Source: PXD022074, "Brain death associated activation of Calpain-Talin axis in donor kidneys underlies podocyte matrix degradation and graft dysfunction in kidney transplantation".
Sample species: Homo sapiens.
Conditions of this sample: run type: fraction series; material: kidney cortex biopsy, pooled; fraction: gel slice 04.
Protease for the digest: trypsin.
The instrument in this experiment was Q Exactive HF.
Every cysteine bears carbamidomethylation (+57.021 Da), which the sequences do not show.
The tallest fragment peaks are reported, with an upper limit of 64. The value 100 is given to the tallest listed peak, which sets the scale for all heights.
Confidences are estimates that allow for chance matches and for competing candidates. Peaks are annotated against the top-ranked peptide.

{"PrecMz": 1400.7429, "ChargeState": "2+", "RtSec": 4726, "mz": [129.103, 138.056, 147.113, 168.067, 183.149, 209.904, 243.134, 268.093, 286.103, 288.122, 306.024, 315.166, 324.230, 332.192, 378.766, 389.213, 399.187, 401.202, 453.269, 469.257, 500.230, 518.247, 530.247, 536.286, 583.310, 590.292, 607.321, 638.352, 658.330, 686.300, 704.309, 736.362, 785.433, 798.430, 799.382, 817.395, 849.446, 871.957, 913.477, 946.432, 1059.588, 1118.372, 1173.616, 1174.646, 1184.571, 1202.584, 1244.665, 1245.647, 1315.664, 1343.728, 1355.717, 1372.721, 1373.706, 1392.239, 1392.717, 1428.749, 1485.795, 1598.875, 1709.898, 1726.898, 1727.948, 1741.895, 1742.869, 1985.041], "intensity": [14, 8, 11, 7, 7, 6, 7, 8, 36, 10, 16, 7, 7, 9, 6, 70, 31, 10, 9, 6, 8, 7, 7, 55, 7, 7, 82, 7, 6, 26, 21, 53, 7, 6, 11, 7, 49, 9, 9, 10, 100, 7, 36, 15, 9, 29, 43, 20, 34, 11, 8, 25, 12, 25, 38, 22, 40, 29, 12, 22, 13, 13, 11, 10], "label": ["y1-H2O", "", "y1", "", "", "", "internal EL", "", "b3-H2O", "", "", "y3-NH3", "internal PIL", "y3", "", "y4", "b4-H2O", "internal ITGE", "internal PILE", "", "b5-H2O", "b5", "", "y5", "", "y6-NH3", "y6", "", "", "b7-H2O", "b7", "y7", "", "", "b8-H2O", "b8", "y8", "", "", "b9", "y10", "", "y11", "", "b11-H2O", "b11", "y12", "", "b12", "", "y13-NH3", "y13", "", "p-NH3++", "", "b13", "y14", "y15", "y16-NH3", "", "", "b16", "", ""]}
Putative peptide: DTSITGELEKQLLQANPILEAFGNAK - 99%
Mods: none
Calculated mass: 2799.4654 Da
Precursor mass error: +2.1 ppm
Explained intensity: 77%
Bonds covered: 17 of 25
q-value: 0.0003
Source protein: Myosin-11 (MYH11, P35749)
Residues whose order the peaks leave open: D1-T5, G6-E7, K10-Q11, P17-I18, N24-A25